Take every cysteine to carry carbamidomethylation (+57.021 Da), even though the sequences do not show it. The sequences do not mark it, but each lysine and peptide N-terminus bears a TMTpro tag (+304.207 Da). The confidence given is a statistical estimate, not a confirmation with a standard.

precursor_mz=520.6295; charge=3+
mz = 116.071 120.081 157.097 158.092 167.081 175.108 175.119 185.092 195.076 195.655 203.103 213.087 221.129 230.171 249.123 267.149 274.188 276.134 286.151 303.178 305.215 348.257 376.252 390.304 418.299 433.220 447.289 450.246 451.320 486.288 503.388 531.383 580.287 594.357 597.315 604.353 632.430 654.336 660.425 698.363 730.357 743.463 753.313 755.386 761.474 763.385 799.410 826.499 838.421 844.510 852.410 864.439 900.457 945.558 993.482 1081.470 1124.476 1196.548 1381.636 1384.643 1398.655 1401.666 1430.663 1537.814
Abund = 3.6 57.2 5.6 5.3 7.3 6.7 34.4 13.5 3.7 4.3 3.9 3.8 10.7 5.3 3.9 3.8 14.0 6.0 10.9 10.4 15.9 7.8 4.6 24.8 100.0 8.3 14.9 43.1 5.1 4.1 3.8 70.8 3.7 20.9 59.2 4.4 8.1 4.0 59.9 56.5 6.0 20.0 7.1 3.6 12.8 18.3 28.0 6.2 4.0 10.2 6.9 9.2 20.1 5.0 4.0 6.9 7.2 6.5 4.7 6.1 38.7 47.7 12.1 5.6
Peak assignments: y1 = 175.119, y2 = 303.178, y3 = 450.246, y4 = 597.315, y5 = 698.363, y6 = 799.410, y7 = 900.457, b1 = 418.299, b2 = 531.383, b3 = 660.425, b4 = 761.474, y1-17 = 158.092, y2-17 = 286.151, y3-17 = 433.220, y4-17 = 580.287, b4-18 = 743.463, b5-18 = 844.510, b6-18 = 945.558, a1 = 390.304, a2 = 503.388, a3 = 632.430, int TT-28 = 175.108, int TT-18 = 185.092, int TT = 203.103, int TF-28 = 221.129, int TF = 249.123, int FQ = 276.134, F immonium = 120.081, cleaved tag = 305.215
Interpretation: ILETTTFFQR
ID confidence: very high
Other candidates: none
PTMs: only the fixed ones
Elemental formula: C66[13C]7H115N15[15N]2O20
Calculated monoisotopic mass: 1558.8680 Da
Precursor mass error: -0.8 ppm
Intensity explained: 69%
Cleavages seen: 9 of 9
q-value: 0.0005
Measured neutral mass: 1558.867 Da

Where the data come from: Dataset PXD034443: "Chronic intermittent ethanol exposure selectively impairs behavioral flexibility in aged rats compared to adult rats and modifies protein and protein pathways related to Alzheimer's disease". The sample analysed here came from Rattus norvegicus. The sample: material: hippocampus; time: aged (70 weeks old at start); tmt mix: ethanol gavage and water gavage rats; fraction: 14. Proteins were cut into peptides with trypsin. These spectra were measured on Q Exactive HF.